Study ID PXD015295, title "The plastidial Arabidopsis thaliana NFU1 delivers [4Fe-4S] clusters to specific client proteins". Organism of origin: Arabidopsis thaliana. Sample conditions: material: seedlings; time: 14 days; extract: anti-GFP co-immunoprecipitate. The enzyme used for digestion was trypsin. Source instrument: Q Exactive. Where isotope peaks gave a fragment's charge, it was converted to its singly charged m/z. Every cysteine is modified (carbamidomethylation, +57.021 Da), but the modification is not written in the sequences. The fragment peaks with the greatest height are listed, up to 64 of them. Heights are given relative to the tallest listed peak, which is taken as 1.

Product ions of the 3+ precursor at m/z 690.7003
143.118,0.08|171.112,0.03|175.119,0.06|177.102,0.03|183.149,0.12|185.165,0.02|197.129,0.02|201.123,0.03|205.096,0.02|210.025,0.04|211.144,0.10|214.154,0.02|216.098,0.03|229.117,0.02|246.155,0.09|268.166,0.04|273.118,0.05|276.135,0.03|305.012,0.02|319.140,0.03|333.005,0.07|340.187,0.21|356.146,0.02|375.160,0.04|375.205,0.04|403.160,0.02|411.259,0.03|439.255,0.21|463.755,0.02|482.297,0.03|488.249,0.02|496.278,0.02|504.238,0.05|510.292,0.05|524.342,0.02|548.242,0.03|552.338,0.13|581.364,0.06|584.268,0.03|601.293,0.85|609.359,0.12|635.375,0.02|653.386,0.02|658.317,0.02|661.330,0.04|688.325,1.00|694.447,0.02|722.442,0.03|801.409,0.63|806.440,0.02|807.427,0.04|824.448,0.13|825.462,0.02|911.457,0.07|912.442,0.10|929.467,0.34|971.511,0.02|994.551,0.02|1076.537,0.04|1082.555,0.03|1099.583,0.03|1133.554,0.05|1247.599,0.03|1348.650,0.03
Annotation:
- 143.118: a2
- 171.112: b2
- 175.119: y1
- 177.102: GF-CO internal
- 183.149: LP-CO internal
- 201.123: IS internal
- 205.096: GF internal
- 211.144: LP internal
- 216.098: TN internal
- 229.117: EV internal
- 246.155: y2
- 268.166: b3
- 273.118: TNG internal
- 276.135: FQ internal
- 319.140: NGF internal
- 340.187: PLE internal
- 356.146: PEE internal
- 439.255: PLEV internal
- 482.297: a5
- 504.238: y4
- 510.292: b5
- 552.338: PLEVI internal
- 581.364: a6
- 584.268: y5-NH3
- 601.293: y5
- 609.359: b6
- 653.386: PLEVIT internal
- 688.325: y6
- 694.447: a7
- 722.442: b7
- 801.409: y7
- 911.457: y8-H2O
- 912.442: y8-NH3
- 929.467: y8
- 994.551: b10
- 1076.537: y9
- 1133.554: y10
- 1247.599: y11
- 1348.650: y12
Sequence: GLPLEVITNGFQISPEEAR
ID confidence: very high, 99%
Alternatives: nothing close
Precursor error: -0.1 ppm | Matched intensity: 86% | Backbone bonds with an ion: 15 of 18 | Measured neutral mass: 2069.079 Da | Order not fixed by the main ion series: G1-L2, L4-E5